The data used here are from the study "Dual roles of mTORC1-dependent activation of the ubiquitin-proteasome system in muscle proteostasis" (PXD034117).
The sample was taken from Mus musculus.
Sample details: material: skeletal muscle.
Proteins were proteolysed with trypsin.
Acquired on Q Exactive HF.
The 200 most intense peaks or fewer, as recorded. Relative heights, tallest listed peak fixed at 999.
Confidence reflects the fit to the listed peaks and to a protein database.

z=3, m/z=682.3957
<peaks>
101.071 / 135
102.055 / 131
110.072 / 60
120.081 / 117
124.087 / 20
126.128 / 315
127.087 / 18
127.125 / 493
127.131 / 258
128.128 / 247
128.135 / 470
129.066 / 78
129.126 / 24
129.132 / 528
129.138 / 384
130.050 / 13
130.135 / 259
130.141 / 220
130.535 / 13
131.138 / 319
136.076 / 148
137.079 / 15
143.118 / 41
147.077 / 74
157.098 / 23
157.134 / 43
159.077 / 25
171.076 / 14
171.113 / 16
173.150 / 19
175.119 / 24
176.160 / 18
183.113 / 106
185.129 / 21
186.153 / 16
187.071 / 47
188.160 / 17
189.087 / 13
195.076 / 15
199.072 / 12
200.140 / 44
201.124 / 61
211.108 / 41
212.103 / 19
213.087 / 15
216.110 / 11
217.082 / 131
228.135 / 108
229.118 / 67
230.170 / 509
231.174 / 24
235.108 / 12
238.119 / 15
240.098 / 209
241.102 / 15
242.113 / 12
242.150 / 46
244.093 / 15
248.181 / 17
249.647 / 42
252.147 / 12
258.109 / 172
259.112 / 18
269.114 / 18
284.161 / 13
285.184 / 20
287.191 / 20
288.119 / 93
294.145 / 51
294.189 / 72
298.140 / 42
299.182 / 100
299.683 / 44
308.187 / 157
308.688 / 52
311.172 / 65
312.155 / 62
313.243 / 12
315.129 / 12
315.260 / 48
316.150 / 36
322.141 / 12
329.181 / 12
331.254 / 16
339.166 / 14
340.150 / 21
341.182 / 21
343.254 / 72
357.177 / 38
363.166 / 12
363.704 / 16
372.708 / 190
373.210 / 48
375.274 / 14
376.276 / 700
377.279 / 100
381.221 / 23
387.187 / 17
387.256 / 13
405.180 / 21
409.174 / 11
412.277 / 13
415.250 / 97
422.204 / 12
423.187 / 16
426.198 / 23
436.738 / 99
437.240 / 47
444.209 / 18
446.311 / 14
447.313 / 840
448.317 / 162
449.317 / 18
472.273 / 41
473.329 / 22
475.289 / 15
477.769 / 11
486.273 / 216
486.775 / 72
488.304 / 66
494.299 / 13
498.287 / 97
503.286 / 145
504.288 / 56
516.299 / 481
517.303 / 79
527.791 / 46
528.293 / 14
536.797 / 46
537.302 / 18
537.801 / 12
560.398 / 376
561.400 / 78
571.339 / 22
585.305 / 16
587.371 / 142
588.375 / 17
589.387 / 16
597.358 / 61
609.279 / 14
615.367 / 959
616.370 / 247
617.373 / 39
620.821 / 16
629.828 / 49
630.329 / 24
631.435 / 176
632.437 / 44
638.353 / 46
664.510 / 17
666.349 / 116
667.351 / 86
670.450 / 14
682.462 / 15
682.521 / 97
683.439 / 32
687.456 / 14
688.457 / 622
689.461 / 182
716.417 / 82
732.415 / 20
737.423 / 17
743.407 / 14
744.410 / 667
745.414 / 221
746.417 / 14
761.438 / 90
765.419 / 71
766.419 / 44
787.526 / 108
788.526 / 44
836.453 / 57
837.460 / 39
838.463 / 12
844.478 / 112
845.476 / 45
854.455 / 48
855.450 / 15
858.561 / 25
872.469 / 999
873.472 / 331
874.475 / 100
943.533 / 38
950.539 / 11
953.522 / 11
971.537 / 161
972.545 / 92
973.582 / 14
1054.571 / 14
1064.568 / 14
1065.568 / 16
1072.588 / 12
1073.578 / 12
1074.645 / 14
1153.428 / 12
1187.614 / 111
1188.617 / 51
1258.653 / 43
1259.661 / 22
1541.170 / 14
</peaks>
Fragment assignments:
376.276,y1 +K(+229.16)
447.313,y2 +A
560.398,y3 +L
631.435,y4 +A
688.457,y5 +G
787.526,y6 +V
858.561,y7 +A
973.582,y8 +N(+0.98)
1074.645,y9 +T
287.191,b1 +(+229.16)-G
415.250,b2 +Q
516.299,b3 +T
615.367,b4 +V
744.410,b5 +E
872.469,b6 +Q
971.537,b7 +V
1072.588,b8 +T
1187.614,b9 +N(+0.98)
1258.653,b10 +A
498.287,b3-H2O
597.358,b4-H2O
854.455,b6-H2O
953.522,b7-H2O
1054.571,b8-H2O
387.256,a2
488.304,a3
587.371,a4
716.417,a5
844.478,a6
129.066,GA internal
143.118,AV-CO internal
157.098,VG internal
157.134,AL-CO internal
159.077,N(+0.98)A-CO internal
171.113,AV internal
183.113,TV-H2O internal
185.129,AL internal
187.071,N(+0.98)A internal
189.087,TN(+0.98)-CO internal
199.072,TN(+0.98)-H2O internal
200.140,QV-CO internal
201.124,TV internal
211.108,VE-H2O internal
217.082,TN(+0.98) internal
228.135,QV internal
229.118,VE internal
240.098,EQ-H2O internal
242.150,GAL internal
258.109,EQ internal
288.119,TN(+0.98)A internal
298.140,VTN(+0.98)-H2O internal
311.172,QTV-H2O internal
316.150,VTN(+0.98) internal
329.181,QTV internal
339.166,VEQ-H2O internal
357.177,VEQ internal
387.187,VTN(+0.98)A internal
444.209,QVTN(+0.98) internal
101.071,imm Q
102.055,imm E
230.170,intact tag
126.128,tag reporter
127.125,tag reporter
127.131,tag reporter
128.128,tag reporter
128.135,tag reporter
129.126,tag reporter
129.132,tag reporter
129.138,tag reporter
130.135,tag reporter
130.141,tag reporter
131.138,tag reporter
231.174,intact tag iso1
241.102,EQ-H2O internal iso1
259.112,EQ internal iso1
377.279,y1 iso1
448.317,y2 iso1
449.317,y2 iso2
517.303,b3 iso1
561.400,y3 iso1
588.375,a4 iso1
616.370,b4 iso1
617.373,b4 iso2
632.437,y4 iso1
689.461,y5 iso1
745.414,b5 iso1
746.417,b5 iso2
788.526,y6 iso1
845.476,a6 iso1
873.472,b6 iso1
874.475,b6 iso2
972.545,b7 iso1
1188.617,b9 iso1
1259.661,b10 iso1
Assignment: (+229.16)-GQTVEQVTN(+0.98)AVGALAK(+229.16) - 0.99
Modifications: a TMT 6/10/11-plex tag on the N-terminus, deamidation on N9 and a TMT 6/10/11-plex tag on K16; Calculated monoisotopic mass: 2044.1570 Da; Precursor mass error: +4.0 ppm; Bond coverage: 15 of 15; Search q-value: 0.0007; From protein: Myosin-2 (Myh2, G3UW82); Residues: 417-432; Taxon: Mus musculus; Measured neutral mass: 2044.165 Da